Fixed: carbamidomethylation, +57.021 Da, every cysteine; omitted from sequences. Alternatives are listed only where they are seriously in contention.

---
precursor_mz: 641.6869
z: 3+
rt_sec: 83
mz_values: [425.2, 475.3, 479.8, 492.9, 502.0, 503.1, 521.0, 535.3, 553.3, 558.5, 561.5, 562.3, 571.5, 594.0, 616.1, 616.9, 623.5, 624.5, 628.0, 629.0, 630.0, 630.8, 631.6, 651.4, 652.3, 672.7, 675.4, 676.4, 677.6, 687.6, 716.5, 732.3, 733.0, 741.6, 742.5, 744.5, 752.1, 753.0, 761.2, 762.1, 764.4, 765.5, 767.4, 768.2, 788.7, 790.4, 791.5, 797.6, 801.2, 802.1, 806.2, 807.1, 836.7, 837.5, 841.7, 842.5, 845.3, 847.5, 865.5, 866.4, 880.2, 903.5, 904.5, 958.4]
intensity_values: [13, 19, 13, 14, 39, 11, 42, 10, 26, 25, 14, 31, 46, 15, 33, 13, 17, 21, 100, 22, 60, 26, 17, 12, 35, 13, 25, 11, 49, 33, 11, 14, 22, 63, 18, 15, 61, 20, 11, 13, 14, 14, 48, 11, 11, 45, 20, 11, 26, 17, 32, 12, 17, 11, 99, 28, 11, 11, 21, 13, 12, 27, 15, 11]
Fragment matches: y5 at 475.3 | y6 +S at 562.3 | y7 +L at 675.4 | y8 +D at 790.4 | y9 +L at 903.5 | y10^2 +H at 521.0 | y11^2 +T at 571.5 | y12^2 +L at 628.0 | y13^2 +V at 677.6 | y14^2 +Q at 741.6 | y15^2 +E at 806.2 | y16^2 +A at 841.7 | b4-NH3 at 425.2 | b6-H2O at 651.4 | b7-H2O at 764.4 | b8-H2O at 865.5 | y7 iso1 at 676.4 | y8 iso1 at 791.5 | b8-H2O iso1 at 866.4 | y9 iso1 at 904.5
Match: QLAEQVLTHLDLSGIASK, 99%
Modifications: none
Formula: C84H143N23O28
Error: -4.4 ppm
Explained intensity: 44%
Backbone bonds with an ion: 12 of 17
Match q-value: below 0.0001
Stretches of unproven order: Q1-L2, G14-K18

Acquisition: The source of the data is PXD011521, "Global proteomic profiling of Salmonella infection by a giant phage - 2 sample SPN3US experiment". The study profiles the proteome of Salmonella enterica serovar Typhimurium cells infected with the giant phage SPN3US. It compares them with an uninfected culture at 20 minutes post infection. Each sample's gel lane was cut into six slices that were analysed separately. Digested with trypsin. Instrument: LTQ Orbitrap Velos. Low-resolution MS/MS; allow 0.5 m/z on fragment masses.